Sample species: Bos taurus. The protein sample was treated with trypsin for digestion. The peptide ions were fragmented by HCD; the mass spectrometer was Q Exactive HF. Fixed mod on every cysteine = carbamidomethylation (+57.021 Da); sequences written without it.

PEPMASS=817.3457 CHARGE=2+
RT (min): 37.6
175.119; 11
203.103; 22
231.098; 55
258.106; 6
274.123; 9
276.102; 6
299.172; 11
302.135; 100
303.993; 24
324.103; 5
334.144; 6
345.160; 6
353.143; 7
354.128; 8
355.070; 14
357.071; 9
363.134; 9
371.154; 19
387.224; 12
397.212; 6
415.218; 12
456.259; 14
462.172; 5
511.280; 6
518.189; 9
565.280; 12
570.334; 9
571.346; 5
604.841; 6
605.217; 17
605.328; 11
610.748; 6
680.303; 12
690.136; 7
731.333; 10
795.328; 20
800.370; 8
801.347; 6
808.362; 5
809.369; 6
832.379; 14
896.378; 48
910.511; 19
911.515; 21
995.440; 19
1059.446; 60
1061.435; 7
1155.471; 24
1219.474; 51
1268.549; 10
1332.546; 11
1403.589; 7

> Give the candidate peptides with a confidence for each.
TEALCYTDDTAM(+15.99)AR, probability 0.99

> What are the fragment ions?
175.119 y1, 203.103 a2, 231.098 b2, 274.123 LC internal, 302.135 b3, 324.103 CY internal, 345.160 ALC internal, 387.224 a4, 397.212 b4-H2O, 415.218 b4, 565.280 y5, 680.303 y6, 731.333 y7-CH4SO, 795.328 y7, 832.379 y8-CH4SO, 896.378 y8, 995.440 y9-CH4SO, 1059.446 y9, 1155.471 y10-CH4SO, 1219.474 y10, 1332.546 y11, 1403.589 y12

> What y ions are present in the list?
y1, y5, y6, y7, y8, y9, y10, y11 and y12.

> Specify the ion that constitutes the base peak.
The peak at m/z 302.135 belongs to b3, i.e. the first 3 residues (TEA), charge 1+.

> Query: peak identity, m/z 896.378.
At m/z 896.378: y8, corresponding to the last 8 residues (TDDTAMAR), charge 1+.